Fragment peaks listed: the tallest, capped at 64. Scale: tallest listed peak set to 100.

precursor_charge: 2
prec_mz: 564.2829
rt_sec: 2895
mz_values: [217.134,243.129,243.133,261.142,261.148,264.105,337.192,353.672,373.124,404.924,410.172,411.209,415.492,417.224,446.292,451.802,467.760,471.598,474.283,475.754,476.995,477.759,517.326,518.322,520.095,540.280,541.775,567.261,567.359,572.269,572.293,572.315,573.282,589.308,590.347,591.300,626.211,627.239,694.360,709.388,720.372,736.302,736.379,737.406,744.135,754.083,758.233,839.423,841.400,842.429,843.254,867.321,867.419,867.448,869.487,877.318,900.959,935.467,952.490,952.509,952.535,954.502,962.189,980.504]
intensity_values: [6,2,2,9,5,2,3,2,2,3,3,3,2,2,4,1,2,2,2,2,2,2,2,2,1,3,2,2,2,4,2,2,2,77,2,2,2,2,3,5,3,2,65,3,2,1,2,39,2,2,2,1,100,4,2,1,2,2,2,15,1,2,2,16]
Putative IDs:
#1 RGLFDFMLE, probability 0.99
Modifications: none
Monoisotopic mass: 1126.5481 Da
Matched intensity: 73%
From protein: Decorin (Dcn, P28654)
Organism: Mus musculus
Precursor neutral mass: 1126.551 Da
Stretches of unproven order: R1-F4
Peak labels: y2+ (261.14), b4+ (474.28), b5+ (589.31), b6+ (736.38), b7+ (867.42), b8+ (980.50), y2-H2O+ (243.13), a7+ (839.42), a8+ (952.51), int FDF (410.17)

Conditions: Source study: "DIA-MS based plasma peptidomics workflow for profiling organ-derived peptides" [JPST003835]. Sample source (organism): Mus musculus. Sample details: material: plasma; extract: endogenous peptide extract. Take into account that no protease digestion was applied to these peptides. The mass spectrometer was timsTOF HT.